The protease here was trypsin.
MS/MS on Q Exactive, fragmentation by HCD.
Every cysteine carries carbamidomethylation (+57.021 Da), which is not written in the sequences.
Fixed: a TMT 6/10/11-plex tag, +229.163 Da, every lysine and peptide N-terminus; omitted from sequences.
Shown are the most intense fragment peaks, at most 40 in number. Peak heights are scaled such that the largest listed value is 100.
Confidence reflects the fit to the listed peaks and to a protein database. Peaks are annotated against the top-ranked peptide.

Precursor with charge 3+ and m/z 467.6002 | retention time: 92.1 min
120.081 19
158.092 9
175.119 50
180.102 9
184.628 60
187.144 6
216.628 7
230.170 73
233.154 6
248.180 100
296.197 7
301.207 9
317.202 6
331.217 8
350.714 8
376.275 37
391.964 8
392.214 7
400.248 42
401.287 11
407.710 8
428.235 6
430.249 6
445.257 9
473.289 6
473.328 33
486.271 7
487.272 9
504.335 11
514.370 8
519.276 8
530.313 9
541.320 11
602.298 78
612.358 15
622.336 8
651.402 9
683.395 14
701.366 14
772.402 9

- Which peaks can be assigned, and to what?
  y1 +R 175.119
y2 +R 331.217
y6^2 350.714
y7^2 +V 400.248
y9^2 +GD 486.271
b1 +A 301.207
b2 +E 430.249
b3 +G 487.272
b4 +D 602.298
b5 +V 701.366
b6 +A 772.402
y1-NH3 158.092
y3-NH3 428.235
y4-NH3 541.320
y5-NH3 612.358
y6-NH3 683.395
tag ion 230.170

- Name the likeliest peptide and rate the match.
  AEGDVAALNRR
ID confidence: 99%
Other candidates: -

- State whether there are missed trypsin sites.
  The enzyme failed to cut after R10, giving a count of 1.

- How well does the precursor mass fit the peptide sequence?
  Computed m/z 467.5984, giving +3.8 ppm error.